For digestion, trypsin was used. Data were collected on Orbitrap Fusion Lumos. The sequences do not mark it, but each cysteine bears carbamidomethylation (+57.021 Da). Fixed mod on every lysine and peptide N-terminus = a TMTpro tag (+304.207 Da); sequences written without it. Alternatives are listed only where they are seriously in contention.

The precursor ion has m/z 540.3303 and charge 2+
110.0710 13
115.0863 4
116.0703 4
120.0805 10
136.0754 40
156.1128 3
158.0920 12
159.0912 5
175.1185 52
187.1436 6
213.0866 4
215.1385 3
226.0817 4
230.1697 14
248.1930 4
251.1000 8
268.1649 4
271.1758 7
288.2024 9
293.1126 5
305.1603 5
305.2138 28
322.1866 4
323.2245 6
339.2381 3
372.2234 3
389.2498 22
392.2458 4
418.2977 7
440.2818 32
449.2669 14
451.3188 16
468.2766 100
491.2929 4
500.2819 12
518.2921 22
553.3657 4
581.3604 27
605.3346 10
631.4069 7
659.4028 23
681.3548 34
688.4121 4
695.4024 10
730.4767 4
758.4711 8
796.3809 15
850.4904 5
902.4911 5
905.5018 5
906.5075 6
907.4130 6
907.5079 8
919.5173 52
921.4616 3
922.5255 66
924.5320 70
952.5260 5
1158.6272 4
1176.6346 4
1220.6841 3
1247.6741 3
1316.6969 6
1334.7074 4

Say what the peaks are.
imm F 120.0805 | y(1)-NH3 158.0920 | y(1) 175.1185 | y(2)-NH3 305.1603 | whole tag 305.2138 | y(2) 322.1866 | b(1) 392.2458 | b(2) 449.2669 | a(4) 631.4069 | b(4) 659.4028 | y(6) 688.4121 | a(5) 730.4767 | b(5) 758.4711

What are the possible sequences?
SGPLVFR
Reliability: good
Probably mixed in: YLNQDYETLR, 3+, precursor 540.29. Ions: y(2) 288.2024 | y(3) 389.2498 | y(4) 518.2921 | b(2) 581.3604 | y(5) 681.3548 | b(3) 695.4024 | y(6) 796.3809